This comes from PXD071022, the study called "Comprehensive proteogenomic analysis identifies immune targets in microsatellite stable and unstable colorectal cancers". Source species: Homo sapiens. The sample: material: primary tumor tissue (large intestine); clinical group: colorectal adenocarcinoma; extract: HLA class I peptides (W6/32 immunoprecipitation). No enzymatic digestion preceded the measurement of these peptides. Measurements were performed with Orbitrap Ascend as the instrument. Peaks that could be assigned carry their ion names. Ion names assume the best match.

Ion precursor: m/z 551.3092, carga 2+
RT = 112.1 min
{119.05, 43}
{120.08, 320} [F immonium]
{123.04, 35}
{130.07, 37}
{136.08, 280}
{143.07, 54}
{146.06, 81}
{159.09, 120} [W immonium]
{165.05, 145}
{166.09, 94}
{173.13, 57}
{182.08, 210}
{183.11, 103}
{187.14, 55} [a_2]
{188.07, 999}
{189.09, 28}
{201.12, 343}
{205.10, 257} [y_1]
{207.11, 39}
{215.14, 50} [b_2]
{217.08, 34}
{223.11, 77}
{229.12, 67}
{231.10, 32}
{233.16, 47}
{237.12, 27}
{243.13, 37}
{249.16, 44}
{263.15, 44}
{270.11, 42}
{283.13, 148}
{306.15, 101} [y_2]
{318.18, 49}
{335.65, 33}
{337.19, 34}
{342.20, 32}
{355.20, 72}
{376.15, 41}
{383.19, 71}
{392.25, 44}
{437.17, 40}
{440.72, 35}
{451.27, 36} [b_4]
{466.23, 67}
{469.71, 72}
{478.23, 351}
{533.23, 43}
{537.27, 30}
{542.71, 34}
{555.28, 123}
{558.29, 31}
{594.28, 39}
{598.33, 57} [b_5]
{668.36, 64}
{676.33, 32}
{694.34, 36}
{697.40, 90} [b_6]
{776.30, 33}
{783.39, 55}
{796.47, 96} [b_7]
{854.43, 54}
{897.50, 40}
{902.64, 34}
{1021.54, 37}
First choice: TLVHFVVTW
Probability: 99%
Molecular formula: C55H80N12O12 | Calculated monoisotopic mass: 1100.6019 Da | Mass error: +1.8 ppm | Bonds covered: 6 of 8 | Taxon: Homo sapiens | Observed mass: 1100.604 Da | Order not shown by the fragments: T1-L2, V3-H4